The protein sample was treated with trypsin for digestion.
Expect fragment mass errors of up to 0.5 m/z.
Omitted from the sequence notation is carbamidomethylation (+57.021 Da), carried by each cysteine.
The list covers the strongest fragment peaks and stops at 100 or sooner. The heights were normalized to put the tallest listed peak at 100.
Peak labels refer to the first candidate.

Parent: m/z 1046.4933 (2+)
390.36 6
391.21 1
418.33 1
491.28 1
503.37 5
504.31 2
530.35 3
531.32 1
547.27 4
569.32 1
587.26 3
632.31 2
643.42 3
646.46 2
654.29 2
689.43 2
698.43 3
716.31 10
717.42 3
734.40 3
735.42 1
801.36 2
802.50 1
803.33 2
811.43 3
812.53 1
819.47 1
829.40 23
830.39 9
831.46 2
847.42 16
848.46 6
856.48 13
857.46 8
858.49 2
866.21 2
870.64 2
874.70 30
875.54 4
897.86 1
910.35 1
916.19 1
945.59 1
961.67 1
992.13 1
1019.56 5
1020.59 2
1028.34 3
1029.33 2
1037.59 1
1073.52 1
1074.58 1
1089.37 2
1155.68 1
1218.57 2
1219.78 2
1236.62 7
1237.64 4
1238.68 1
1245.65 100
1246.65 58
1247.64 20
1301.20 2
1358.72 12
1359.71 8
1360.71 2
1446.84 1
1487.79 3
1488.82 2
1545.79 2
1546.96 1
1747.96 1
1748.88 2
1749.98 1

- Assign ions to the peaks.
  y4 (547.27), y7 +PIV (856.48), y8 +Y (1019.56), y10 +PE (1245.65), y11 +I (1358.72), y12 +E (1487.79), y14++ +PY (874.70), b7 (734.40), b8 +I (847.42), b10 +PE (1073.52), b11 +Y (1236.62), b14 +PIV (1545.79), y4-NH3 (530.35), b6-H2O (587.26), b7-H2O (716.31), b8-H2O (829.40), b11-H2O (1218.57), b7-H2O isotope (717.42), b7 isotope (735.42), b8-H2O isotope (830.39), b8 isotope (848.46), y7 isotope (857.46), y8 isotope (1020.59), b10 isotope (1074.58), b11 isotope (1237.64), y10 isotope (1246.65), y11 isotope (1359.71), y12 isotope (1488.82), b14 isotope (1546.96)

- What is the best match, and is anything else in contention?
  #1 EGSAPYEIPEYPIVENER	99%

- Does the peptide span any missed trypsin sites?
  Zero.

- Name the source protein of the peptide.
  AMP deaminase 2 (CGI_10021640, K1RDK1), residues 65 to 82.

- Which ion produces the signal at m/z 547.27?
  It is y4 at m/z 547.27: the last 4 residues (ENER), charge 1+.